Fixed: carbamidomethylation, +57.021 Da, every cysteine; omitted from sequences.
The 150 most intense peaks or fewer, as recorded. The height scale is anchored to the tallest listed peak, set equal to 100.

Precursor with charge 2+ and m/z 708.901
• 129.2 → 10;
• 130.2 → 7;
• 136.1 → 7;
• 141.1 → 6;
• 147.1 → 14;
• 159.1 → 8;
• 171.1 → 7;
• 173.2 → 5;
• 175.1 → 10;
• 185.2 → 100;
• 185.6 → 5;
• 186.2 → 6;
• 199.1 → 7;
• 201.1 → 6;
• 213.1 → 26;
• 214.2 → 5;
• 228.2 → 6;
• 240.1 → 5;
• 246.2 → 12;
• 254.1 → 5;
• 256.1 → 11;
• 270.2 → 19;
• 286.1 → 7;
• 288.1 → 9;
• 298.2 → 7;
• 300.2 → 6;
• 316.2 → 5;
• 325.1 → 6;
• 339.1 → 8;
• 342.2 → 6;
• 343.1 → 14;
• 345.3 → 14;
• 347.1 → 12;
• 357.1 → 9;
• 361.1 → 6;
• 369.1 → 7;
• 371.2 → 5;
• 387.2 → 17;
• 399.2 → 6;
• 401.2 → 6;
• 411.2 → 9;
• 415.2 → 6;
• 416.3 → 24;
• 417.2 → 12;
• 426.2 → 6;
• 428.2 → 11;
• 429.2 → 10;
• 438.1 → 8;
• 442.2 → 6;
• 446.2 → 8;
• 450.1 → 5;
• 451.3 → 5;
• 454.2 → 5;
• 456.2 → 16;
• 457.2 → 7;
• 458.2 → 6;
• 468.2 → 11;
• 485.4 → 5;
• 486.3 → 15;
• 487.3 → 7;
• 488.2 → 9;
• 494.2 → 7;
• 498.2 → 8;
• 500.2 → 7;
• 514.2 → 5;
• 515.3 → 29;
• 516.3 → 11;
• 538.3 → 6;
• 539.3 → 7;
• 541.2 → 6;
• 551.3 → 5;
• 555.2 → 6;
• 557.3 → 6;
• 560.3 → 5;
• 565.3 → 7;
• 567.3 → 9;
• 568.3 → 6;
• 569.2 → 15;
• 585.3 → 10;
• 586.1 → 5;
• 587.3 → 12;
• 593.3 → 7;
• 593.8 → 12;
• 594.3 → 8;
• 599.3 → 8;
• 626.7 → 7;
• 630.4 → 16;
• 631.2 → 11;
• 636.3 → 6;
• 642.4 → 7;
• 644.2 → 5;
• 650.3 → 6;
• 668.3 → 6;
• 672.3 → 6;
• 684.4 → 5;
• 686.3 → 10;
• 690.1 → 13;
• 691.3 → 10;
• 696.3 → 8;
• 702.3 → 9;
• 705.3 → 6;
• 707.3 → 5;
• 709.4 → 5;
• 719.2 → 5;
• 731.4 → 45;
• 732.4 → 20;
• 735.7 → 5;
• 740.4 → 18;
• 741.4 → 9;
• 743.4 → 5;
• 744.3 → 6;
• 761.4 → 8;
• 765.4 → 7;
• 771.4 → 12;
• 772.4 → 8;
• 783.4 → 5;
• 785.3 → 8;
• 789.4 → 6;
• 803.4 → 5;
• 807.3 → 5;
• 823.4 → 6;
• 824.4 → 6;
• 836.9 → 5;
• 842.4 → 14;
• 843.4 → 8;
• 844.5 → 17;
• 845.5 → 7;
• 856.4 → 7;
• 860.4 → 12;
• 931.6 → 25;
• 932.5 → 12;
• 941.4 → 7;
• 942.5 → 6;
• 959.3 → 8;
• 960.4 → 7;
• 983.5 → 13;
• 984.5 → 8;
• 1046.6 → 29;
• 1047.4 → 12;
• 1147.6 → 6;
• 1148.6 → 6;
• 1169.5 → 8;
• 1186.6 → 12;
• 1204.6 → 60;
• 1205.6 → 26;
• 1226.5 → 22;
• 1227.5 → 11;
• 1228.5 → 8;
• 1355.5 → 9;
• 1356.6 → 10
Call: VLGTDSLTDVAVVK
Confidence: almost certain
Modifications: none
Formula: C62H109N15O22
Share of listed intensity explained: 42%
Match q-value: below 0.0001
Source protein: Peptidase S1 and S6, chymotrypsin/Hap (Tery_5059, Q10UW0)
Peak identities: 129.2 -> y1-H2O; 147.1 -> y1; 185.2 -> a2; 213.1 -> b2; 228.2 -> y2-H2O; 246.2 -> y2; 270.2 -> b3; 343.1 -> a4; 345.3 -> y3; 371.2 -> b4; 399.2 -> y4-NH3; 416.3 -> y4; 468.2 -> b5-H2O; 486.3 -> b5; 515.3 -> y5; 516.3 -> y5 isotope; 555.2 -> b6-H2O; 630.4 -> y6; 668.3 -> b7-H2O; 686.3 -> b7; 731.4 -> y7; 732.4 -> y7 isotope; 844.5 -> y8; 845.5 -> y8 isotope; 931.6 -> y9; 932.5 -> y9 isotope; 983.5 -> b10-H2O; 984.5 -> b10-H2O isotope; 1046.6 -> y10; 1047.4 -> y10 isotope; 1147.6 -> y11; 1186.6 -> y12-H2O; 1204.6 -> y12; 1205.6 -> y12 isotope

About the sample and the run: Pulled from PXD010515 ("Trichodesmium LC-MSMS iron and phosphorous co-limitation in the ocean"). The sample under study is from Trichodesmium erythraeum IMS101. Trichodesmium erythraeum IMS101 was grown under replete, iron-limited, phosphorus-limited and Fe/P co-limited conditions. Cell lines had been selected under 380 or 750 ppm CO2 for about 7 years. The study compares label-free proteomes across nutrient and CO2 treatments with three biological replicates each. Sample conditions: strain: IMS101. The protease here was trypsin. Spectra from Orbitrap Fusion. Fragment masses are of low resolution, good to about 0.5 m/z.